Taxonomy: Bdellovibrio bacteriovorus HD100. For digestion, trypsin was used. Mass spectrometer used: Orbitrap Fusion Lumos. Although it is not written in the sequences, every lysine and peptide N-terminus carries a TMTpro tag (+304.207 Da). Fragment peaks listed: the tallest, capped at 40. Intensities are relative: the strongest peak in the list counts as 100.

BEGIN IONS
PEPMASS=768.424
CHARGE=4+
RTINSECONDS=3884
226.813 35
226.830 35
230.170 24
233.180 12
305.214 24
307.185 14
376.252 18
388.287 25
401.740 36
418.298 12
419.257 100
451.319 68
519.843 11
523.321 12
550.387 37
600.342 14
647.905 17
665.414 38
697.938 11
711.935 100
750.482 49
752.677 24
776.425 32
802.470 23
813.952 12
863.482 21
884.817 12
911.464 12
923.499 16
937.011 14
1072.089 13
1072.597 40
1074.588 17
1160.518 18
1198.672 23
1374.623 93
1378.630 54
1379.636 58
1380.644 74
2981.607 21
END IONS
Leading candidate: NPPYFEGM(ox)ALKPEAVHDVK
Confidence: strong, 90%
Chemical formula: C122[13C]21H223N27[15N]6O38S | Calculated mass: 3069.6779 Da | Cleavages seen: 8 of 18 | From protein: Aconitate hydratase (acnA, Q6MIH9) | Location: 645-663 | Species: Bdellovibrio bacteriovorus | Measured neutral mass: 3069.667 Da
Annotated peaks: {"y1": 451.32, "y2": 550.39, "y3": 665.41, "y4": 802.47, "y4^2": 401.74, "y8": 1198.67, "y18^3": 884.82, "b1": 419.26, "b4": 776.43, "b5": 923.50, "b11^2": 937.01, "intact tag": 305.21}